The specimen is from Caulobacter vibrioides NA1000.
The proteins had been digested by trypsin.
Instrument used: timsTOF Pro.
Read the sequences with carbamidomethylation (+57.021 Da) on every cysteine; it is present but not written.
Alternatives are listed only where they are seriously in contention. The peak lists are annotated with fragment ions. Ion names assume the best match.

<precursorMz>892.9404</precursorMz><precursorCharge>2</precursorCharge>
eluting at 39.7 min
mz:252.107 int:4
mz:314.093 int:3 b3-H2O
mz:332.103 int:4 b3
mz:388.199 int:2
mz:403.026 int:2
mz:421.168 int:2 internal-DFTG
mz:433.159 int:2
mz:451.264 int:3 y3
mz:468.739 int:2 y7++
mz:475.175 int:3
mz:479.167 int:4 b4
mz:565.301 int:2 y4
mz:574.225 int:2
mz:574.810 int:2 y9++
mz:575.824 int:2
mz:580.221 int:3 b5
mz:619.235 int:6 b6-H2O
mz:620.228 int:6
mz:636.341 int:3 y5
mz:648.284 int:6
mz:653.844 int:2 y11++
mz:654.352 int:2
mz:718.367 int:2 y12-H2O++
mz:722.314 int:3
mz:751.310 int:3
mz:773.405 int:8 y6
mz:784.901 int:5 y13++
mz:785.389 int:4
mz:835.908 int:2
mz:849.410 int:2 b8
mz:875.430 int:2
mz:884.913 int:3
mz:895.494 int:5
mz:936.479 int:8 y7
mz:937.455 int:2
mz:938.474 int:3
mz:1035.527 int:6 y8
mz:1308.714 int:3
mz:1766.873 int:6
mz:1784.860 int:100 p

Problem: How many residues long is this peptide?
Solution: Residues: 15.

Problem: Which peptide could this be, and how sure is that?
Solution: DTDFTGIVYHANYLR
Est. probability: 90%

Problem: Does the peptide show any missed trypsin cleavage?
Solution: It has none.

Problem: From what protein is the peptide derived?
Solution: Short-chain acyl-CoA hydrolase (CCNA_03342, A0A0H3CC32), residues 24 to 38.

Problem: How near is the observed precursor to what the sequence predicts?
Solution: The theoretical m/z is 892.9338, which gives an error of +7.4 ppm.

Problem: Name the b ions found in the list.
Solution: b3, b4, b5 and b8.